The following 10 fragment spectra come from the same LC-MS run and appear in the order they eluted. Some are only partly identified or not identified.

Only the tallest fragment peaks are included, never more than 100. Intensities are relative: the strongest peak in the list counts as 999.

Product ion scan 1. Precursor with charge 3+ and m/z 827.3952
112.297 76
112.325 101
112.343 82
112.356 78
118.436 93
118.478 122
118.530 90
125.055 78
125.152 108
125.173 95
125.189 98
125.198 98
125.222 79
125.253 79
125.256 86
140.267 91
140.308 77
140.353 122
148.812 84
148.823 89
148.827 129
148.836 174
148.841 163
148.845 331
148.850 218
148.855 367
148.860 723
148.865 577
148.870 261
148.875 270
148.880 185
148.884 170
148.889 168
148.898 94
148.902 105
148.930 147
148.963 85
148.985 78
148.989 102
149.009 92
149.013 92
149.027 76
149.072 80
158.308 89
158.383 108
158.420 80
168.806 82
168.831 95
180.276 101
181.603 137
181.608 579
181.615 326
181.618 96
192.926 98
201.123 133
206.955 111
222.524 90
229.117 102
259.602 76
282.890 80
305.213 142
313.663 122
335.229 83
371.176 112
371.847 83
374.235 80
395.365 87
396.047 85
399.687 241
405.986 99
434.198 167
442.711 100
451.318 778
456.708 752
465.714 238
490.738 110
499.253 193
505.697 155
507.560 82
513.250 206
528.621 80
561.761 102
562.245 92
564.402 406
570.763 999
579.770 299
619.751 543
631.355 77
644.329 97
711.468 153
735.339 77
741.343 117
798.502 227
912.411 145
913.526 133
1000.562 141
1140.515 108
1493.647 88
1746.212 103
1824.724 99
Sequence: (tmtpro)-S(ph)HDDGNIDLESDSFLK(tmtpro)
Confidence: confident
Formula: C91[13C]14H165N22[15N]4O40P
Precursor mass error: -5.1 ppm
From protein: Protein SON (SON, P18583)
Marked peaks: whole tag = 305.21 | b3-H3PO4^2+ = 313.66 | b4-H3PO4^2+ = 371.18 | b5-H3PO4^2+ = 399.69 | y1 = 451.32 | b6-H3PO4^2+ = 456.71 | b6^2+ = 505.70 | b7-H3PO4^2+ = 513.25 | y2 = 564.40 | b8-H3PO4^2+ = 570.76 | b8^2+ = 619.75 | y3 = 711.47 | b11-H3PO4^2+ = 735.34 | b4-H3PO4 = 741.34 | y4 = 798.50 | b6-H3PO4 = 912.41 | y5 = 913.53 | y6 = 1000.56 | b8-H3PO4 = 1140.52

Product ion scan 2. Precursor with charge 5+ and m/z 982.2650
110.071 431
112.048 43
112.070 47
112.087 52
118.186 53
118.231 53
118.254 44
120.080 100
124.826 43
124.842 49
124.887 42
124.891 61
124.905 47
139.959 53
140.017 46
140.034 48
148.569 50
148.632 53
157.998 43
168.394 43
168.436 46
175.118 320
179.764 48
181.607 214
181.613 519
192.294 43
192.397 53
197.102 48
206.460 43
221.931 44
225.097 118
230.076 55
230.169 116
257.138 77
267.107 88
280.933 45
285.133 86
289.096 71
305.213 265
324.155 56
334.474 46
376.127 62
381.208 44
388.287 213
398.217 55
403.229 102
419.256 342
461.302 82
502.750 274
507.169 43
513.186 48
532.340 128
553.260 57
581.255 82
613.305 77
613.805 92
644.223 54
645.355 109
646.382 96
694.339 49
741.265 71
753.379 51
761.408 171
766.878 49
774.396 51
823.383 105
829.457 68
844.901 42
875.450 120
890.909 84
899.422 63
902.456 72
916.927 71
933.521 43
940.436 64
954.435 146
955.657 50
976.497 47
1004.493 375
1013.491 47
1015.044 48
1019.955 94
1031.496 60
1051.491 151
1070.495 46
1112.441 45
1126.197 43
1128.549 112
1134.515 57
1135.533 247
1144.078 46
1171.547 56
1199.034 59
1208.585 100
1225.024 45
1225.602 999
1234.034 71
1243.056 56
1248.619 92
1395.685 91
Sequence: (tmtpro)-NLNDNEMLFHSC(cam)QMVEESHEEEELK(tmtpro)PPEQEIEIDR at M+1
Confidence: confident
Formula: C195[13C]14H327N51[15N]4O74S3
From protein: Deubiquitinase MYSM1 (MYSM1, Q5VVJ2)
Marked peaks: immonium H = 110.07 | immonium R-NH3 = 112.09 | immonium F = 120.08 | y1 = 175.12 | int HS-CO = 197.10 | int HS = 225.10 | int ND = 230.08 | int FH-CO = 257.14 | int HE = 267.11 | int FH = 285.13 | int C(cam)Q = 289.10 | whole tag = 305.21 | int PPE = 324.16 | int SC(cam)Q = 376.13 | int LFH = 398.22 | y3 = 403.23 | b1 = 419.26 | int SC(cam)QM = 507.17 | int HSC(cam)Q = 513.19 | b2 = 532.34 | int PPEQE = 581.26 | y10^2+ = 613.31 | y10^2+ isotope = 613.81 | y5 = 645.36 | b3 = 646.38 | int PPEQEI = 694.34 | b4 = 761.41 | b10^2+ = 766.88 | y6 = 774.40 | y11^2+ = 829.46 | b5 = 875.45 | y7 = 902.46 | b13^2+ = 954.44 | a6 = 976.50 | b6 = 1004.49 | y8-H2O = 1013.49 | y14^2+ = 1015.04 | b14^2+ = 1019.96 | y8 = 1031.50 | y9 = 1128.55 | b7 = 1135.53 | y16^2+ = 1144.08 | y10-NH3 = 1208.59 | y10 = 1225.60 | b8 = 1248.62 | b9 = 1395.69

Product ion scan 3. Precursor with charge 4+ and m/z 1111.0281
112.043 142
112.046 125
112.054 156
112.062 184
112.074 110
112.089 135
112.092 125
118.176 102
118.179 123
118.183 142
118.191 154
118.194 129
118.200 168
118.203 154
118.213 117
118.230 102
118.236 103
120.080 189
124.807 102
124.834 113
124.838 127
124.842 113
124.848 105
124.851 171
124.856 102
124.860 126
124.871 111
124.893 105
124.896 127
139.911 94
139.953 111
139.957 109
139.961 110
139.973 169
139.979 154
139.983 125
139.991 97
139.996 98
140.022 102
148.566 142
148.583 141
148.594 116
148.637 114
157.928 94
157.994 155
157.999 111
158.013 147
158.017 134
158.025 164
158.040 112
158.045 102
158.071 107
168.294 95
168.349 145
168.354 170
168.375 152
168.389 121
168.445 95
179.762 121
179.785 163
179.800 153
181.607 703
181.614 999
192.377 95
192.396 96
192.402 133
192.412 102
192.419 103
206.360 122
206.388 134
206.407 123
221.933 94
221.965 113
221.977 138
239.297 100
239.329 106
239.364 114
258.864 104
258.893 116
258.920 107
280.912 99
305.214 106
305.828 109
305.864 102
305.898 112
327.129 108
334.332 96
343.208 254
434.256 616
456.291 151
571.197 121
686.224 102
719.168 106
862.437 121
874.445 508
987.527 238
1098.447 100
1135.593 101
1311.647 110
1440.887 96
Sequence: (tmtpro)-EPLDDLFPNDEDDPGQGIQQQHSSAAAAAQQGGYEIPAR at M+1
Confidence: tentative
Marked peaks: immonium F = 120.08 | whole tag = 305.21 | y3 = 343.21 | b1 = 434.26 | y4 = 456.29 | y8 = 862.44 | b5 = 874.45 | b6 = 987.53

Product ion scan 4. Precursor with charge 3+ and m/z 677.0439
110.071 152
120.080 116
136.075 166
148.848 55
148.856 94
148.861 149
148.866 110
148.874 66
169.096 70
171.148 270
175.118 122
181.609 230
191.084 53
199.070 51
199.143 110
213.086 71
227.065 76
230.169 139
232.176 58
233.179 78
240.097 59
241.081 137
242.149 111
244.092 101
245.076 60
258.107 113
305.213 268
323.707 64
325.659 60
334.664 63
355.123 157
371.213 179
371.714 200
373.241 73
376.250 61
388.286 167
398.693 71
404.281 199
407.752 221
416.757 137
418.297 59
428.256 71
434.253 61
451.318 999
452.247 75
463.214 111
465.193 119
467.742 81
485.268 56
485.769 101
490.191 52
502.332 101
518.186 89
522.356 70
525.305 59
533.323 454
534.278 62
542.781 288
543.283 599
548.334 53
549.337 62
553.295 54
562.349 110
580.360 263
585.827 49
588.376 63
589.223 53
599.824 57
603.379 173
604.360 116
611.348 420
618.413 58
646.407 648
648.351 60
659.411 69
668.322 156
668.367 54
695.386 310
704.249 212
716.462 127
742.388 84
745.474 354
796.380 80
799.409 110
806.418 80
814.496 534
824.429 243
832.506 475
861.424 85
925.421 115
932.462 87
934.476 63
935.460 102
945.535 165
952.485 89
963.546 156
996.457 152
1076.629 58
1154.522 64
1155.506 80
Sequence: (tmtpro)-VEIVSMLQEDEK(tmtpro) at M+1
Confidence: confident
Formula: C76[13C]14H152N16[15N]4O29S
From protein: Serine/threonine-protein phosphatase 4 regulatory subunit 3B (PPP4R3B, Q5MIZ7)
Marked peaks: whole tag = 305.21 | b1 = 404.28 | y1 = 451.32 | y5-H2O^2+ = 467.74 | b2 = 533.32 | y2-H2O = 562.35 | y2 = 580.36 | a3 = 618.41 | b3 = 646.41 | y3 = 695.39 | b4 = 745.47 | y4-H2O = 806.42 | b5-H2O = 814.50 | y4 = 824.43 | b5 = 832.51 | y5-H2O = 934.48 | y5-NH3 = 935.46 | b6-H2O = 945.54 | y5 = 952.49 | b6 = 963.55 | b7 = 1076.63

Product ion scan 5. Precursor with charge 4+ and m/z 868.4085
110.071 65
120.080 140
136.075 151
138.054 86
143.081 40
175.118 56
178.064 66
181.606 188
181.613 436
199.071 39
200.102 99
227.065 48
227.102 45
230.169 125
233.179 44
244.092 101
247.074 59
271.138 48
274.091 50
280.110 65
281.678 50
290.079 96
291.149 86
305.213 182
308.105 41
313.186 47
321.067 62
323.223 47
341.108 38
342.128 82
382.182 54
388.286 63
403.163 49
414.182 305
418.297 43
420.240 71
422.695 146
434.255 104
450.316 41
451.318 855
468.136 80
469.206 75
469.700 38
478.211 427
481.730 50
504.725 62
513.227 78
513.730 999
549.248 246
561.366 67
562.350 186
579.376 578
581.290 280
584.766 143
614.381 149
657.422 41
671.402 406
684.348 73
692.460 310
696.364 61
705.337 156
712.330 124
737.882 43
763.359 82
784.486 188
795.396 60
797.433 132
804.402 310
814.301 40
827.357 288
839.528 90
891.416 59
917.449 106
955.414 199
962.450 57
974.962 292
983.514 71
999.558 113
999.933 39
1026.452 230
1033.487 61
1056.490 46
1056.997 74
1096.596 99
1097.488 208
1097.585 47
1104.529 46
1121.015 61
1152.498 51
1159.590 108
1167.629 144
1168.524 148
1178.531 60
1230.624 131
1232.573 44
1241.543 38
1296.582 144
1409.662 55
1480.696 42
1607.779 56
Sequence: (tmtpro)-EM(ox)MDQAAAQLAQDNC(cam)ELAC(cam)C(cam)FIQK(tmtpro) at M+1
Confidence: fairly confident
Formula: C131[13C]14H235N35[15N]4O48S5
From protein: CCR4-NOT transcription complex subunit 1 (CNOT1, A5YKK6)
Marked peaks: immonium F = 120.08 | int QAA = 271.14 | y2-NH3^2+ = 281.68 | whole tag = 305.21 | int AQL = 313.19 | int C(cam)EL = 403.16 | b1 = 434.26 | y1 = 451.32 | int C(cam)C(cam)F = 468.14 | int C(cam)FIQ = 549.25 | y2-H2O = 561.37 | y2-NH3 = 562.35 | y2 = 579.38 | b2 = 581.29 | y3 = 692.46 | b3 = 712.33 | b4-CH4SO = 763.36 | b4 = 827.36 | y4 = 839.53 | b5-CH4SO = 891.42 | b5 = 955.41 | b6-CH4SO = 962.45 | y5 = 999.56 | b6 = 1026.45 | b7-CH4SO = 1033.49 | b7 = 1097.49 | b8-CH4SO = 1104.53 | y6 = 1159.59 | b8 = 1168.52 | y7 = 1230.62 | b9 = 1296.58 | b10 = 1409.66 | b11 = 1480.70

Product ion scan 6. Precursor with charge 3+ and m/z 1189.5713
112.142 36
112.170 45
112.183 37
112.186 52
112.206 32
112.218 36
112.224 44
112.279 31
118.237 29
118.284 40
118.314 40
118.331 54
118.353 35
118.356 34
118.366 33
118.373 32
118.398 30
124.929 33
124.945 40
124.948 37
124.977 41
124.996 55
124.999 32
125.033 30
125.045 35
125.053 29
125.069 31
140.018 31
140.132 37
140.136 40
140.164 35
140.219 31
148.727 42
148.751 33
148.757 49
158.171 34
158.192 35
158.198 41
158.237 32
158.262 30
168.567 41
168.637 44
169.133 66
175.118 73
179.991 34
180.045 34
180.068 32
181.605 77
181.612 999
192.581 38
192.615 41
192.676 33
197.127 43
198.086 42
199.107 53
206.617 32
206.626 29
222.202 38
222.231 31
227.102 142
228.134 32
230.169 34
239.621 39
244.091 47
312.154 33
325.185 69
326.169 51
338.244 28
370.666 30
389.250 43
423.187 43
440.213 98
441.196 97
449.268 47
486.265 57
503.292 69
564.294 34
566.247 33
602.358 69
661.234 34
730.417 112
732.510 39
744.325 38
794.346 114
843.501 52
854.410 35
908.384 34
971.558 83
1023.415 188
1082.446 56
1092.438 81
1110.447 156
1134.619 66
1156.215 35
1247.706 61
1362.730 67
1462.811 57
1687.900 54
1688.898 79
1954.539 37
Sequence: (tmtpro)-GSDDDGGDSPVQDIDTPEVDLYQLQVNTLR at M+1
Confidence: confident
Formula: C144[13C]7H238N38[15N]2O59
From protein: Histone deacetylase complex subunit SAP30 (SAP30, O75446)
Marked peaks: y1 = 175.12 | int PVQ = 325.19 | int PEV = 326.17 | y3 = 389.25 | int PVQD = 440.21 | int PEVD = 441.20 | b2 = 449.27 | y4-NH3 = 486.27 | y4 = 503.29 | b3 = 564.29 | y5 = 602.36 | y6 = 730.42 | b5 = 794.35 | y7 = 843.50 | b7 = 908.38 | y8 = 971.56 | b8 = 1023.42 | a9 = 1082.45 | b9-H2O = 1092.44 | b9 = 1110.45 | y9 = 1134.62 | y10 = 1247.71 | y11 = 1362.73 | y14 = 1687.90 | y14 isotope = 1688.90

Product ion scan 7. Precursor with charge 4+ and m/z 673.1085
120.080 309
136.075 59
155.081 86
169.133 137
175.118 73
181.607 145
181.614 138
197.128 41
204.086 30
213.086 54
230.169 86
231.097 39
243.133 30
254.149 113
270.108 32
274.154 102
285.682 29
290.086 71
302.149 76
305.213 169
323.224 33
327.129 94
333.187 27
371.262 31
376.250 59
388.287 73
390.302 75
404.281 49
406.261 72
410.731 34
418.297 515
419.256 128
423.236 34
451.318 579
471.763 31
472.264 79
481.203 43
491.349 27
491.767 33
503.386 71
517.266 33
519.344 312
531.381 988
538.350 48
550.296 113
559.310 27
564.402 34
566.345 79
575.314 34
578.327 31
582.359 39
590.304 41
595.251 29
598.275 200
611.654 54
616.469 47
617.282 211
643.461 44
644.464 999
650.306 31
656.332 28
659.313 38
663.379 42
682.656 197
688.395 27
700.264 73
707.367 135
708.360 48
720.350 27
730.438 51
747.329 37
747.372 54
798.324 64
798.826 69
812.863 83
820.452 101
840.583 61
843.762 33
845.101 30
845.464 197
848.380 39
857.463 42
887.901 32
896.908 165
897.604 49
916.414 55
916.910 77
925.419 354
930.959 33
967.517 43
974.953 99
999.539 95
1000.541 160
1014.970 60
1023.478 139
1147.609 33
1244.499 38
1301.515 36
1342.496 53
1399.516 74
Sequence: (tmtpro)-LILPVGPAGGNQMLEQYDK(tmtpro) + a calcium ion in place of two protons (+37.947 Da) (site open)
Confidence: fairly confident
From protein: Protein-L-isoaspartate(D-aspartate) O-methyltransferase (PCMT1, P22061)
Marked peaks: immonium Y = 136.08 | int GP = 155.08 | int PV-CO = 169.13 | int PV = 197.13 | int PVG = 254.15 | whole tag = 305.21 | a1 = 390.30 | b1 = 418.30 | y1 = 451.32 | a2 = 503.39 | b2 = 531.38 | y2 = 566.35 | a3 = 616.47 | b3 = 644.46 | y9-NH3^2+ = 747.33 | y11^2+ = 812.86 | b5 = 840.58 | y12^2+ = 848.38 | y4 = 857.46 | y13-H2O^2+ = 887.90 | y13^2+ = 896.91 | b6 = 897.60 | y14-H2O^2+ = 916.41 | y14-NH3^2+ = 916.91 | y14^2+ = 925.42 | y15^2+ = 974.95 | y16-NH3^2+ = 1014.97 | y16^2+ = 1023.48

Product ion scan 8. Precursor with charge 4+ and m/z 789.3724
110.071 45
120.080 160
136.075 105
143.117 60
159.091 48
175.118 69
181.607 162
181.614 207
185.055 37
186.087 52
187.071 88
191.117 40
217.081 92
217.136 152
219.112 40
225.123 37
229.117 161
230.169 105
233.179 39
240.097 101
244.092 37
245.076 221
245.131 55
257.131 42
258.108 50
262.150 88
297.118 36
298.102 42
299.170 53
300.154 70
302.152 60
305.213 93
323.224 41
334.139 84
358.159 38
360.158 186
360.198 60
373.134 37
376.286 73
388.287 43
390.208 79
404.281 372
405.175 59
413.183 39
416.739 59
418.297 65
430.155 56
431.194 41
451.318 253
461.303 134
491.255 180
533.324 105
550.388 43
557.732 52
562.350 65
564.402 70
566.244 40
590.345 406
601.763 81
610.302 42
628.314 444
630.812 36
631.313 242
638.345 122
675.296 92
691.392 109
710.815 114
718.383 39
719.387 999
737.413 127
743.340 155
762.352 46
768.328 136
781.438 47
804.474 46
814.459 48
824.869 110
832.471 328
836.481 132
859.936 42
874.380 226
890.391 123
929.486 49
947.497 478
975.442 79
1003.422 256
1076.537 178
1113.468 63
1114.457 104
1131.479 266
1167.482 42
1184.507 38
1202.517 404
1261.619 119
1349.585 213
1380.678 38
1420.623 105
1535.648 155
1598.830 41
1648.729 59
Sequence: (tmtpro)-VGEELDEQGIMLDAFAQEMDHTQSR at M+1
Confidence: confident
Formula: C126[13C]7H210N34[15N]2O48S2
From protein: Syntaxin-10 (STX10, O60499)
Marked peaks: immonium H = 110.07 | immonium F = 120.08 | y1 = 175.12 | int QG = 186.09 | int GE = 187.07 | int AF-CO = 191.12 | int DE-CO = 217.08 | int IM-CO = 217.14 | int AF = 219.11 | int LD = 229.12 | int EQ-H2O = 240.10 | int DE = 245.08 | int IM = 245.13 | int EQ = 258.11 | y2 = 262.15 | int QGI = 299.17 | int LDA = 300.15 | int GIM = 302.15 | whole tag = 305.21 | int DAF = 334.14 | int ELD = 358.16 | int MLD = 360.16 | int DEQ = 373.13 | a1 = 376.29 | y3 = 390.21 | b1 = 404.28 | int DAFA = 405.18 | int DEQG = 430.16 | int MLDA = 431.19 | b2 = 461.30 | y4 = 491.26 | y9-NH3^2+ = 557.73 | a3 = 562.35 | y9^2+ = 566.24 | b3 = 590.35 | y10^2+ = 601.76 | y5-H2O = 610.30 | y5 = 628.31 | y11^2+ = 675.30 | a4 = 691.39 | y12^2+ = 710.82 | b4 = 719.39 | y6 = 743.34 | y13^2+ = 768.33 | a5 = 804.47 | b5-H2O = 814.46 | y14^2+ = 824.87 | b5 = 832.47 | y7 = 874.38 | y15^2+ = 890.39 | b6-H2O = 929.49 | b6 = 947.50 | y17^2+ = 975.44 | y8 = 1003.42 | b7 = 1076.54 | y9-H2O = 1113.47 | y9-NH3 = 1114.46 | y9 = 1131.48 | y10-H2O = 1184.51 | y10 = 1202.52 | b9 = 1261.62 | y11 = 1349.59 | y12 = 1420.62 | y13 = 1535.65 | y14 = 1648.73

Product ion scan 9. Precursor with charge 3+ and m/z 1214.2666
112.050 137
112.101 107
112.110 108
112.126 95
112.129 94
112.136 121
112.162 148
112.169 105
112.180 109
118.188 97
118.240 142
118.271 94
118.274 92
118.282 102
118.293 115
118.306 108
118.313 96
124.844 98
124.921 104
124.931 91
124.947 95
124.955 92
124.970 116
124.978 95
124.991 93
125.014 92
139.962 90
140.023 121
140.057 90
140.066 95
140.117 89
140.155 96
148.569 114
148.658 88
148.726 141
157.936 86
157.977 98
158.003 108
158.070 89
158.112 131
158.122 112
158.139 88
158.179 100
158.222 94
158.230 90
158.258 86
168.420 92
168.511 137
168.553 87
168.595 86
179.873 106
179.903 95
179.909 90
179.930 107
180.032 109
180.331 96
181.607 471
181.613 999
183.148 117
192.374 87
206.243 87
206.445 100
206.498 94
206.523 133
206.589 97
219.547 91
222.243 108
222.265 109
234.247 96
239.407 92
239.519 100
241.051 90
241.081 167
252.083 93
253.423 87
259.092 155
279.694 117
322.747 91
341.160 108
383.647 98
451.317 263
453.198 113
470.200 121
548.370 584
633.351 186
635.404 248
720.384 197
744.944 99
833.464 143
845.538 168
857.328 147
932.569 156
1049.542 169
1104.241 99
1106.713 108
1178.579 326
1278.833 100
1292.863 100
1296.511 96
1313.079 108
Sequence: (tmtpro)-AEQSISEEPGWEEEEEELMGISPISPK(tmtpro) at M+2
Confidence: fairly confident
Formula: C146[13C]14H250N32[15N]4O57S
From protein: BSD domain-containing protein 1 (BSDC1, Q9NW68)
Marked peaks: y1 = 451.32 | y2 = 548.37 | b3 = 633.35 | y3 = 635.40 | b4 = 720.38 | b5 = 833.46 | y5 = 845.54 | y6 = 932.57 | b7 = 1049.54 | b8 = 1178.58

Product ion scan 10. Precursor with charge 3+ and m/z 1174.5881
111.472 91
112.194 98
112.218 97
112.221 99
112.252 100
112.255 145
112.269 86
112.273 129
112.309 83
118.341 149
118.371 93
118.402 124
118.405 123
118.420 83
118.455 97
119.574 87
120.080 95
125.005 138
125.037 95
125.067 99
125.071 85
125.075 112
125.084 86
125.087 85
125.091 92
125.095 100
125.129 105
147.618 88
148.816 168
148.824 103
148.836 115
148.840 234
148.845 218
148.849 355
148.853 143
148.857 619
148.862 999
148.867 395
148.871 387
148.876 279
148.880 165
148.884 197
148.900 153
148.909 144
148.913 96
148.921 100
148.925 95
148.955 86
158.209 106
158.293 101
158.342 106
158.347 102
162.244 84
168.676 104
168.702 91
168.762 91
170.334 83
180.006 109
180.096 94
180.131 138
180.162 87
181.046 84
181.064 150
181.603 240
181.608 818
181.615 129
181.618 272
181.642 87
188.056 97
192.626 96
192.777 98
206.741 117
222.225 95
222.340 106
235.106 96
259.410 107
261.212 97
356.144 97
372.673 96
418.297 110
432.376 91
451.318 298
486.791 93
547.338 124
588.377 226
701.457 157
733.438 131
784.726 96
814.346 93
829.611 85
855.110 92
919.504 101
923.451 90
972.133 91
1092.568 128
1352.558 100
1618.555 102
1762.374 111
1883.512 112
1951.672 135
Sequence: (tmtpro)-IEVSTEEAPEEENDFFNSFTTVLHK(tmtpro) at M+1
Confidence: leaning
Other contenders: (tmtpro)-IEVSTEEAPEEEN(deam)DFFNSFTTVLHK(tmtpro) (doubtful)
From protein: PHD finger protein 3 (PHF3, Q92576)
Marked peaks, assuming the first: immonium F = 120.08 | b1 = 418.30 | y1 = 451.32 | b2 = 547.34 | y2 = 588.38 | y3 = 701.46 | b4 = 733.44 | b7 = 1092.57

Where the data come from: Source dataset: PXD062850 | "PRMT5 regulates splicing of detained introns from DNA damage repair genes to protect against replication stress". The sample derives from Homo sapiens. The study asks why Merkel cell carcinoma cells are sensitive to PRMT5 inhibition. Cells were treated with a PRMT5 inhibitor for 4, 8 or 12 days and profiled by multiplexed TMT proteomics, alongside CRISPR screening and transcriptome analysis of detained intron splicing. Sample conditions: material: Merkel cell carcinoma cells. Proteins were subjected to digestion with trypsin. Acquisition: HCD on Orbitrap Eclipse.